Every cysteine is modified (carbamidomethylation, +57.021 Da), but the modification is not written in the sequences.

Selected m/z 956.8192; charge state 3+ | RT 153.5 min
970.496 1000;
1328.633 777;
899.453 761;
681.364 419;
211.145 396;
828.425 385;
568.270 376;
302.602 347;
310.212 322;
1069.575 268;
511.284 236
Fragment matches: 568.270 = y4, 681.364 = y5 +I, 828.425 = y6 +F, 899.453 = y7 +A, 970.496 = y8 +A, 1069.575 = y9 +V, 1328.633 = y12 +GSD, 511.284 = b5, 211.145 = PL internal, 310.212 = PLV internal
First choice: NSPLVIGLGEGENFLGSDVAAFIEYTR
Conf.: 0.90
Could also be: none close
PTMs: none
Molecular formula: C129H198N32O42
Precursor mass error: +0.6 ppm
Explained intensity: 93%
Cleavages seen: 8 of 26
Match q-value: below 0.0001
Protein: Glutamine--fructose-6-phosphate aminotransferase [isomerizing] (glmS, A0AAD3ZYG9)
Position in protein: 180-206
Observed mass: 2867.436 Da

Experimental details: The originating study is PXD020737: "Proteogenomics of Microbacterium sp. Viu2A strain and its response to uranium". Sample: Microbacterium sp. Protease: trypsin. The instrument in this experiment was Q Exactive HF.